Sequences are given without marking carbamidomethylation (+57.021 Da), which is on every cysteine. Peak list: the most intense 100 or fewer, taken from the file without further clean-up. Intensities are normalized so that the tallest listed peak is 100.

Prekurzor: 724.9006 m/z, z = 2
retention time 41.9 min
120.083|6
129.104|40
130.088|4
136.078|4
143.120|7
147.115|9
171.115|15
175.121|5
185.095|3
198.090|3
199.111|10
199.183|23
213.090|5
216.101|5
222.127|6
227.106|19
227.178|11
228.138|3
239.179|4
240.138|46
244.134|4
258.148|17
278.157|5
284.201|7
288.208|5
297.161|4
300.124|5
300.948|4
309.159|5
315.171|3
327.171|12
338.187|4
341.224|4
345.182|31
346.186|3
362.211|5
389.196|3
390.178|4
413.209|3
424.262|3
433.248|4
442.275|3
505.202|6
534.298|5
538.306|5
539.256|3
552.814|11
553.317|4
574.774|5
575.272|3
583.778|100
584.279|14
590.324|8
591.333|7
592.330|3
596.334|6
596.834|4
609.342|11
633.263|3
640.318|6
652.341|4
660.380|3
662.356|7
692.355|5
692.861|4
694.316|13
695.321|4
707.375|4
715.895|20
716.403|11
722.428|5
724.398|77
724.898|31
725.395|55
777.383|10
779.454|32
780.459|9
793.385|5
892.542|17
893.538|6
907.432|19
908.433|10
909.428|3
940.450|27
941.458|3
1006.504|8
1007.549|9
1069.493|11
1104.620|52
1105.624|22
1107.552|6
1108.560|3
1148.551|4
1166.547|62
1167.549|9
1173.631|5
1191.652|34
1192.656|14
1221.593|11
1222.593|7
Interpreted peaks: 1104.620 y10; 240.138 b2-H2O; 1191.652 y11; 779.454 y7; 345.182 b3; 724.898 parent++; 1105.624 y10 M+1; 715.895 parent-H2O++; 258.148 b2; 892.542 y8; 1192.656 y11 M+1; 327.171 b3-H2O; 552.814 y10++; 609.342 y5; 716.403 parent-H2O++ M+1; 780.459 y7 M+1; 893.538 y8 M+1; 596.334 y11++; 175.121 y1; 538.306 y4; 300.124 internal SPD; 722.428 y6; 652.341 b6-H2O; 338.187 y2; 596.834 y11++ M+1; 136.078 immonium Y; 553.317 y10++ M+1; 346.186 b3 M+1; 660.380 y12++; 413.209 internal SPDI; 539.256 b5-H2O
Sequence: EKSPDIGLATVYR (prob. 99%)
Molecular formula: C64H105N17O21; Neutral mass: 1447.787 Da
Probably mixed in: GLIPEYDQTASQK (2+), giving 147.115 y1; 171.115 b2; 284.201 b3; 362.211 y3; 433.248 y4; 534.298 y5; 662.356 y6; 777.383 y7; 940.450 y8; 1069.493 y9; 1166.547 y10

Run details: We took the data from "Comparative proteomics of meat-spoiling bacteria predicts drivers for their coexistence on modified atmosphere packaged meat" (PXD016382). The protein sample was treated with trypsin for digestion. The spectra come from Q Exactive HF-X, and fragmentation was by HCD.